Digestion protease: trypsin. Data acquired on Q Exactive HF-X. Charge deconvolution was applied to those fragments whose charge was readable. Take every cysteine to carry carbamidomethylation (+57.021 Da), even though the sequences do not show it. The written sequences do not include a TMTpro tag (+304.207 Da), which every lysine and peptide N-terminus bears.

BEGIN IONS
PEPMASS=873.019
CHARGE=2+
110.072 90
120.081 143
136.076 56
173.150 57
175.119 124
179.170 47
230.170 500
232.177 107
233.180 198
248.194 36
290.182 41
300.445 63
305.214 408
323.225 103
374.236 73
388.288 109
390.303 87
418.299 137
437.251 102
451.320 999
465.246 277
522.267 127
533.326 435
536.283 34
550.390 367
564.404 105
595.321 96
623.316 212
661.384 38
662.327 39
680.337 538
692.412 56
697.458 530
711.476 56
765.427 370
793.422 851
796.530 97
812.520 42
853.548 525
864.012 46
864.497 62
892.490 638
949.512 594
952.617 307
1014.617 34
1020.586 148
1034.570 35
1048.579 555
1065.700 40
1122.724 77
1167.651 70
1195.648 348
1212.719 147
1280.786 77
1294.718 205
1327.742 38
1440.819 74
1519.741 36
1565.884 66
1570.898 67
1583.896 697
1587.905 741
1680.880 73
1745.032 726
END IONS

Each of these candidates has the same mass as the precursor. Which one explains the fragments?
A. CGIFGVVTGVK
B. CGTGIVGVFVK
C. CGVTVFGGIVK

B; CGTGIVGVFVK.

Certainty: 99%
Peak labels:
imm. F: 120.081
tag ion: 305.214
a1: 437.251
y1: 451.320
b1: 465.246
b2: 522.267
y2: 550.390
a3: 595.321
b3: 623.316
b4-H2O: 662.327
b4: 680.337
y3: 697.458
a5: 765.427
b5: 793.422
y4: 796.530
y5: 853.548
precursor-H2O++: 864.012
precursor-NH3++: 864.497
b6: 892.490
b7: 949.512
y6: 952.617
a8: 1020.586
b8: 1048.579
y7: 1065.700
y8: 1122.724
a9: 1167.651
b9: 1195.648
y10: 1280.786
b10: 1294.718
precursor: 1745.032